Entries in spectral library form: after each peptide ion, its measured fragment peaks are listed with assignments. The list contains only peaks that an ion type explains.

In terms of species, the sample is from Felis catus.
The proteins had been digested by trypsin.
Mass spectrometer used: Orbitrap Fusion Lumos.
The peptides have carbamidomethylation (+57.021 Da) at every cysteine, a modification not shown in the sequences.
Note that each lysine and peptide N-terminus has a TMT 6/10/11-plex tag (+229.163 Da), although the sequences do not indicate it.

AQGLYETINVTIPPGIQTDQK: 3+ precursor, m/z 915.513
136.075:13 = imm(Y)
230.170:34 = whole tag
376.275:25 = y1
504.333:34 = y2
558.316:18 = y8^2+
599.371:56 = b4
606.842:55 = y9^2+
720.407:14 = y4
762.435:26 = b5
848.465:10 = y5
873.464:12 = b6-H2O
891.476:47 = b6
974.513:36 = b7-H2O
992.523:56 = b7
1018.569:17 = y7
1105.605:22 = b8
1115.618:21 = y8
1212.675:100 = y9
1219.646:24 = b9
Confidence: 0.99

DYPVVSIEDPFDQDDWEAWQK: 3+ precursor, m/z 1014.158
120.080:8 = imm(F)
159.091:23 = imm(W)
217.133:18 = int(PF-CO)
230.170:29 = whole tag
244.092:7 = int(DQ)
245.128:11 = int(PF)
345.196:33 = b1
359.119:8 = int(DQD)
360.155:35 = int(DPF)
376.275:74 = y1
475.181:9 = int(DPFD)
480.265:17 = a2
487.307:17 = y2-NH3
488.213:12 = int(PFDQ)
504.333:81 = y2
508.259:71 = b2
603.239:19 = int(PFDQD)
605.311:27 = b3
676.385:24 = a4
690.412:76 = y3
704.379:99 = b4
718.266:23 = int(PFDQDD)
761.448:78 = y4
775.452:21 = a5
803.447:82 = b5
872.469:51 = b6-H2O
890.483:100 = b6
985.551:19 = b7-H2O
1003.562:16 = b7
1076.568:20 = y6
1132.603:31 = b8
1191.595:14 = y7
1247.629:72 = b9
1306.620:12 = y8
Confidence: 0.98